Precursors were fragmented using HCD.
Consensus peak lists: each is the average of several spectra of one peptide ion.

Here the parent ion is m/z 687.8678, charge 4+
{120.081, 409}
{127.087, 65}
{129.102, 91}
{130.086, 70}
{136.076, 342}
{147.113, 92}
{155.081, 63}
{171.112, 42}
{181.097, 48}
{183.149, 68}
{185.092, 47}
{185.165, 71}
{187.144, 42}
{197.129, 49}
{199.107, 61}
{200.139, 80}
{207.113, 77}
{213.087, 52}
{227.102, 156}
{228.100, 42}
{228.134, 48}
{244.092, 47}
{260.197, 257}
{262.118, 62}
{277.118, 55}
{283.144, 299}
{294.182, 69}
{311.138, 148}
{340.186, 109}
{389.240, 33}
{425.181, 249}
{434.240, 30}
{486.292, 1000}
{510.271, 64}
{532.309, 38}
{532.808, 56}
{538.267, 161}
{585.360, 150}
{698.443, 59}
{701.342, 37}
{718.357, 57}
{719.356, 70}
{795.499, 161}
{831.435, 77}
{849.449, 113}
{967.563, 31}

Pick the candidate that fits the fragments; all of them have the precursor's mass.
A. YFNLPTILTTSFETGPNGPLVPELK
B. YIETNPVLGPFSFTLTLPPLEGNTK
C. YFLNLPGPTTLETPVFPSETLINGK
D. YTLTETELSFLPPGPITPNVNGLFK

Choose A, YFNLPTILTTSFETGPNGPLVPELK. The b and y ion matches total 12 for A, 2 for B, 3 for C and 2 for D.

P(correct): 0.99
Annotation: 147.113 y1, 260.197 y2, 389.240 y3, 486.292 y4, 585.360 y5, 698.443 y6, 795.499 y7, 532.309 y10++, 311.138 b2, 425.181 b3, 538.267 b4, 849.449 b7, 129.102 y1-H2O, 130.086 y1-NH3, 718.357 b6-H2O, 831.435 b7-H2O, 283.144 a2, 510.271 a4, 127.087 int. GP-CO, 155.081 int. GP, 171.112 int. PT-CO, 181.097 int. PT-H2O, 197.129 int. VP, 199.107 int. PT, 200.139 int. NL-CO, 227.102 int. PE, 228.134 int. NL, 262.118 int. FN, 277.118 int. FE, 340.186 int. PEL, 120.081 immonium F, 136.076 immonium Y